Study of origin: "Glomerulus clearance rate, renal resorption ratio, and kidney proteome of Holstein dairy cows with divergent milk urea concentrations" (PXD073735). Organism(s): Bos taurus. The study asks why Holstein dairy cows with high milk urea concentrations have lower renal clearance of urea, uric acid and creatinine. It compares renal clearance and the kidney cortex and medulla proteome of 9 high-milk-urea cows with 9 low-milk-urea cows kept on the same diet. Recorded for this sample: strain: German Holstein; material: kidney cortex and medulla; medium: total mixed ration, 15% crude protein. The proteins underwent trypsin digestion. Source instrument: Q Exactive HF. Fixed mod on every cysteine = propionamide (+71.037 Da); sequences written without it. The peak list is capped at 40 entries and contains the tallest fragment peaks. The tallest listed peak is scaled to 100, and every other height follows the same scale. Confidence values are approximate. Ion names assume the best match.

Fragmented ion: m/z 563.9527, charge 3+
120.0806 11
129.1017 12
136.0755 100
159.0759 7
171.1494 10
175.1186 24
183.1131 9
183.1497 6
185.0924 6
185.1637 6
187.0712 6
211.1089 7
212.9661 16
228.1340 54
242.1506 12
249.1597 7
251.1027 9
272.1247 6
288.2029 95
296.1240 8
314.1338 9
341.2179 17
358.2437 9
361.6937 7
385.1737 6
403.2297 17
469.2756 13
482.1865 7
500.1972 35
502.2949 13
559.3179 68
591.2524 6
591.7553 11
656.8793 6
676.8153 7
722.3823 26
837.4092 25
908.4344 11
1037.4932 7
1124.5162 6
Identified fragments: immonium Y at 136.0755 | internal AD-CO at 159.0759 | y1 at 175.1186 | internal PS at 185.0924 | internal AD at 187.0712 | b2-NH3 at 211.1089 | b2 at 228.1340 | internal IQ at 242.1506 | internal GVD at 272.1247 | y2 at 288.2029 | internal PSE-H2O at 296.1240 | internal PSE at 314.1338 | b3 at 341.2179 | y6(2+) at 361.6937 | internal PSEA at 385.1737 | y3 at 403.2297 | b4 at 469.2756 | internal PSEAD at 500.1972 | y4 at 502.2949 | y5 at 559.3179 | y6 at 722.3823 | y7 at 837.4092 | y9 at 1037.4932 | y10 at 1124.5162
Hits:
- LNIQPSEADYGVDIR: near certain, 99%
Modified residues: none; Formula: C73H116N20O26; Calculated monoisotopic mass: 1688.8370 Da; Mass error: -0.4 ppm; Explained intensity: 80%; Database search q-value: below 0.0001; Source protein: UDP-glucose ceramide glucosyltransferase-like 1 (UGGT1, A0AAA9TE87); Measured neutral mass: 1688.836 Da